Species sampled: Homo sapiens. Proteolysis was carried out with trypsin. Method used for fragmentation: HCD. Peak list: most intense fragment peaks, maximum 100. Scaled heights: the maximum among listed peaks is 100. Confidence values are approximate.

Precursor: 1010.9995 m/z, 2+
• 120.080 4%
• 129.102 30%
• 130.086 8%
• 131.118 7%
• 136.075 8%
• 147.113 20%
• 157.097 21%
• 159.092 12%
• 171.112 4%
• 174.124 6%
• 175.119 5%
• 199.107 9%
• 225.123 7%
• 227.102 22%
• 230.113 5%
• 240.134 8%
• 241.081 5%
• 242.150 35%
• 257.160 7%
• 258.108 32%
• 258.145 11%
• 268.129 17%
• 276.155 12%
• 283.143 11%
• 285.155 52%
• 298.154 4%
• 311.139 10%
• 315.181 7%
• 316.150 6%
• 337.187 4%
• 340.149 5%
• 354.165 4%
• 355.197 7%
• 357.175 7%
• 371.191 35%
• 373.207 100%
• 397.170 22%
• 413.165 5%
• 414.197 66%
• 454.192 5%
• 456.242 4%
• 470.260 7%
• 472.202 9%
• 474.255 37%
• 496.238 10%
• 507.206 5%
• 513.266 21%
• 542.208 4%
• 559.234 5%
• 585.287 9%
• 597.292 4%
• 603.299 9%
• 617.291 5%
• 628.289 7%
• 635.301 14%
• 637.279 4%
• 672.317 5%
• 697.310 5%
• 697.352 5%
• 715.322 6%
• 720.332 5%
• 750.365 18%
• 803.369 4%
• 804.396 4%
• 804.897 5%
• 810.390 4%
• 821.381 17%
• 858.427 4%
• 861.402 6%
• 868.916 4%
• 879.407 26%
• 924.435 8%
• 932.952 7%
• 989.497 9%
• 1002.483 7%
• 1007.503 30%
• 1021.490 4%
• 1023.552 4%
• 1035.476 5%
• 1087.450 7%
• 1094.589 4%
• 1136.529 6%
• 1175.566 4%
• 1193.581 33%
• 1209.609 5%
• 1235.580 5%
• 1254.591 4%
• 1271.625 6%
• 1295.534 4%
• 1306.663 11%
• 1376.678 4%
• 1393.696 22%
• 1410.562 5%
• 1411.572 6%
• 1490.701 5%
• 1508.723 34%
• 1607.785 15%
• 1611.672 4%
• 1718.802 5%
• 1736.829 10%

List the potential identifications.
  (carb)-LQEVDSLWKEFETPEK (99%)

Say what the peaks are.
147.11 y1
276.16 y2
373.21 y3
474.26 y4
603.30 y5
750.37 y6
879.41 y7
1007.50 y8
1193.58 y9
597.29 y9^2
1306.66 y10
1393.70 y11
697.35 y11^2
1508.72 y12
1607.79 y13
804.40 y13^2
1736.83 y14
868.92 y14^2
932.95 y15^2
157.10 b1
285.16 b2
414.20 b3
513.27 b4
628.29 b5
715.32 b6
1271.63 b10
130.09 y1-NH3
258.15 y2-H2O
355.20 y3-H2O
456.24 y4-H2O
585.29 y5-H2O
861.40 y7-H2O
989.50 y8-H2O
1175.57 y9-H2O
1376.68 y11-NH3
1490.70 y12-H2O
924.44 y15-NH3^2
268.13 b2-NH3
397.17 b3-NH3
496.24 b4-NH3
697.31 b6-H2O
810.39 b7-H2O
1254.59 b10-NH3
129.10 a1
257.16 a2
1002.48 parent-NH3^2
171.11 internal TP-CO
199.11 internal TP
227.10 internal PE
230.11 internal QE-CO
258.11 internal QE
315.18 internal WK
316.15 internal DSL
357.18 internal QEV
472.20 internal QEVD
507.21 internal EFET
120.08 Imm-F
159.09 Imm-W
804.90 y13^2 13C

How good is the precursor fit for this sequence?
Calculation gives m/z 1010.9967, hence an error of +2.7 ppm.

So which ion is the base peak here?
The peak at m/z 373.207 comes from y3, that is, the last 3 residues (PEK), charge 1+.

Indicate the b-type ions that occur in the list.
b1, b2, b3, b4, b5, b6 and b10.